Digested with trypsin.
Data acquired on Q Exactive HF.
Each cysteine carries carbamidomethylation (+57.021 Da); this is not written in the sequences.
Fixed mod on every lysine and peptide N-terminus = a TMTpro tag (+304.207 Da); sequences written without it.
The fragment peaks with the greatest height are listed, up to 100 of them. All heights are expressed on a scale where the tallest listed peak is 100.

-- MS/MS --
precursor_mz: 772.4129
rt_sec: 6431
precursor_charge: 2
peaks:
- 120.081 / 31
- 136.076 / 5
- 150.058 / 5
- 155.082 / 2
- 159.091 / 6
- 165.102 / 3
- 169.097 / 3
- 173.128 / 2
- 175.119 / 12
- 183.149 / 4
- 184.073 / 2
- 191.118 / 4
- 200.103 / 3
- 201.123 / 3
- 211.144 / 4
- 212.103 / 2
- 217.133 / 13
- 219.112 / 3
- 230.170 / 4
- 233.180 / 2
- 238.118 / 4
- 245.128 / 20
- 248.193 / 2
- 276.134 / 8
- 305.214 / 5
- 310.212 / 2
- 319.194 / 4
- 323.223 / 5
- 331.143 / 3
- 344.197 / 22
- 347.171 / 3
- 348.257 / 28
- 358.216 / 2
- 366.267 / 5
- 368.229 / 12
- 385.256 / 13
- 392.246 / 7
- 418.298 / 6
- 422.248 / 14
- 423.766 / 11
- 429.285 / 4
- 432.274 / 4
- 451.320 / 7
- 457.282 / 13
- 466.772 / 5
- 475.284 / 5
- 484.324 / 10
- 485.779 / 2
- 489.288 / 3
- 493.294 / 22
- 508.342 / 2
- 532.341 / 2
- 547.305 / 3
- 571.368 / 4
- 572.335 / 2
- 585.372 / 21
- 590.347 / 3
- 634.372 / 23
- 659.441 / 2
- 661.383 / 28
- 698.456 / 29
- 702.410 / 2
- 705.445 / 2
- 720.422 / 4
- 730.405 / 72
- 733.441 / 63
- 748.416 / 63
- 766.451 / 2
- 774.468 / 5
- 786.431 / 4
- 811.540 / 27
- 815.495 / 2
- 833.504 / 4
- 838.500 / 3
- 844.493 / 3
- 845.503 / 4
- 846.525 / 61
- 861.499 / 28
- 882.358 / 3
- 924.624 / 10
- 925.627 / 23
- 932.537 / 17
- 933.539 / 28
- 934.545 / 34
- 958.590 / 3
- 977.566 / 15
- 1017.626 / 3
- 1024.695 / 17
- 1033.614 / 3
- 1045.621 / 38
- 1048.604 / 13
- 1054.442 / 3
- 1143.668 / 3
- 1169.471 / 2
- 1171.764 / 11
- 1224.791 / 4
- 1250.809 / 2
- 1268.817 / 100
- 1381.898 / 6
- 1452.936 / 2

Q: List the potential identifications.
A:
* ITDVIMAFQAM, probability 99%

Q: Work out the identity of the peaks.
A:
120.081	immonium F
150.058	y(1)
305.214	whole tag
331.143	y(3)-H2O
418.298	b(1)
634.372	b(3)
705.445	a(4)
733.441	b(4)
846.525	b(5)
977.566	b(6)
1048.604	b(7)

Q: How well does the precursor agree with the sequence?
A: A theoretical m/z of 772.4128 puts the error at +0.1 ppm.